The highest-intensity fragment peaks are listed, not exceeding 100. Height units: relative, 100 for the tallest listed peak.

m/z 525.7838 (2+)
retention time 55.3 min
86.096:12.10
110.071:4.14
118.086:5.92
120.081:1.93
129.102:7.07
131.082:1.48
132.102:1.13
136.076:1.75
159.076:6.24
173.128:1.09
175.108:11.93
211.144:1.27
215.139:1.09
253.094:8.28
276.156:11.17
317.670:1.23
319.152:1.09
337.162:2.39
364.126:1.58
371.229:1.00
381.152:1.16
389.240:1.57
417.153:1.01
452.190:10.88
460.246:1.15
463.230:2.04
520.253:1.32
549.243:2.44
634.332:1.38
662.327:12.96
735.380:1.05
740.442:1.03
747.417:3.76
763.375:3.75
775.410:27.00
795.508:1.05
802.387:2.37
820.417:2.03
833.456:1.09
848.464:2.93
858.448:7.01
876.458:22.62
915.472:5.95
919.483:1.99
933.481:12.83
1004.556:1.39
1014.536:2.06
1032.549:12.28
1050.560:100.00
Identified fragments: 118.086 y1+ +V, 175.108 y2+ +G, 276.156 y3+ +T, 389.240 y4+ +L, 337.162 b3+ +AQH, 452.190 b4+ +D, 549.243 b5+ +P, 662.327 b6+ +L, 775.410 b7+ +L, 876.458 b8+ +T, 933.481 b9+ +G, 371.229 y4-H2O+, 833.456 y8-H2O+, 319.152 b3-H2O+, 858.448 b8-H2O+, 915.472 b9-H2O+, 634.332 a6+, 747.417 a7+, 848.464 a8+, 1050.560 precursor+, 131.082 internal TG-CO, 159.076 internal TG, 211.144 internal PL, 215.139 internal LT, 253.094 internal HD, 381.152 internal QHD, 463.230 internal HDPL, 86.096 L/I immonium, 110.071 H immonium
Top candidate: AQHDPLLTGV
Probability: 99%
Theoretical neutral mass: 1049.5506 Da | Error: +2.4 ppm | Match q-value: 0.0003 | Order not fixed by the main ion series: A1-H3

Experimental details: The sample analysed here came from Homo sapiens. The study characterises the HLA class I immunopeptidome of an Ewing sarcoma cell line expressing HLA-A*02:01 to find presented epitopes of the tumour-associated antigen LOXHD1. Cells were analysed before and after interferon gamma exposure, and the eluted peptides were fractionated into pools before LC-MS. Experimental condition: run type: fraction series; strain: SK-N-MC expressing HLA-A*02:01; material: cells; health: Ewing sarcoma; treatment: untreated; extract: HLA class I peptides (bb7.2 immunoprecipitation); fraction: 10. Protease: none. These spectra were measured on Orbitrap Fusion.